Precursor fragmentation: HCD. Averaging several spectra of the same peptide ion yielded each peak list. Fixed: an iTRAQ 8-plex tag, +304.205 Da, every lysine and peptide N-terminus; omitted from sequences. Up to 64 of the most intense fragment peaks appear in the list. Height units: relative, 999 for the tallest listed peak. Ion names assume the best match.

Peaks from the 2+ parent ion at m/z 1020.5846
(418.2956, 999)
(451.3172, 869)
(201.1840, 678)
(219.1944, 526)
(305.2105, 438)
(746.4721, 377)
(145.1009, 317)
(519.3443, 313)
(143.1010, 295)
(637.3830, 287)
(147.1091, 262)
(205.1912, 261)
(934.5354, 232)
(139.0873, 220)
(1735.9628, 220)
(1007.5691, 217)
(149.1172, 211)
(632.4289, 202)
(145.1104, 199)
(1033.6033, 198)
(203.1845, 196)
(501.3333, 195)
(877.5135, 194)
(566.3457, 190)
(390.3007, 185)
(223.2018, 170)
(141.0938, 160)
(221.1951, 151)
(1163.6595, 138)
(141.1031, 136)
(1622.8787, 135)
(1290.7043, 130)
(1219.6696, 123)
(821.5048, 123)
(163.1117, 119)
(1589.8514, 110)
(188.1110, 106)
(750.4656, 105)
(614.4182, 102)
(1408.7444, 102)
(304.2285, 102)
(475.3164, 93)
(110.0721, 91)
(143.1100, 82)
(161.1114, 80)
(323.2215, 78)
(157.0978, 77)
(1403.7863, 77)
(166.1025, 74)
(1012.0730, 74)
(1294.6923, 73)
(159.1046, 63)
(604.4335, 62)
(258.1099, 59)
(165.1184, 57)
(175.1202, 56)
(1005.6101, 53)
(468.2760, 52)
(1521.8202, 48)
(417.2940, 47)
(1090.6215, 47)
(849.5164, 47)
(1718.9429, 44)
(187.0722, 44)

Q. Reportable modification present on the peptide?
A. No, there is none to report.

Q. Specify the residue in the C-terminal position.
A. K = lysine.

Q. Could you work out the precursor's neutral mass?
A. Computed: 2039.155 Da. Method: (m/z − 1.00728) × 2.

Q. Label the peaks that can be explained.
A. 451.3172 = y_1 +K, 566.3457 = y_2 +D, 637.3830 = y_3 +A, 750.4656 = y_4 +I, 821.5048 = y_5 +A, 1007.5691 = y_7 +GE, 1163.6595 = y_9 +GV, 1294.6923 = y_10 +M, 1408.7444 = y_11 +N, 1521.8202 = y_12 +L, 1622.8787 = y_13 +T, 418.2956 = b_1 +I, 519.3443 = b_2 +T, 632.4289 = b_3 +L, 746.4721 = b_4 +N, 877.5135 = b_5 +M, 934.5354 = b_6 +G, 1033.6033 = b_7 +V, 1090.6215 = b_8 +G, 1219.6696 = b_9 +E, 1290.7043 = b_10 +A, 1403.7863 = b_11 +I, 1589.8514 = b_13 +AD, 501.3333 = b_2-H2O, 614.4182 = b_3-H2O, 390.3007 = a_1, 604.4335 = a_3, 849.5164 = a_5, 1005.6101 = a_7, 1012.0730 = precursor-NH3++, 157.0978 = int GV, 187.0722 = int GE, 258.1099 = int GEA, 305.2105 = intact tag

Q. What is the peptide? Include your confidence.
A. {"ITLNMGVGEAIADK": "very strong"}

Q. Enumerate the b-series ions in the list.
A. b1, b2, b3, b4, b5, b6, b7, b8, b9, b10, b11 and b13.

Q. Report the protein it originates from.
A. Large ribosomal subunit protein uL5 (rplE, P62399), residues 34 to 47.

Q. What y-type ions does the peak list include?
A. y1, y2, y3, y4, y5, y7, y9, y10, y11, y12 and y13.

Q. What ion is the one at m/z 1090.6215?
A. mz=1090.6215; ion=b_8; description=the first 8 residues (ITLNMGVG), charge 1+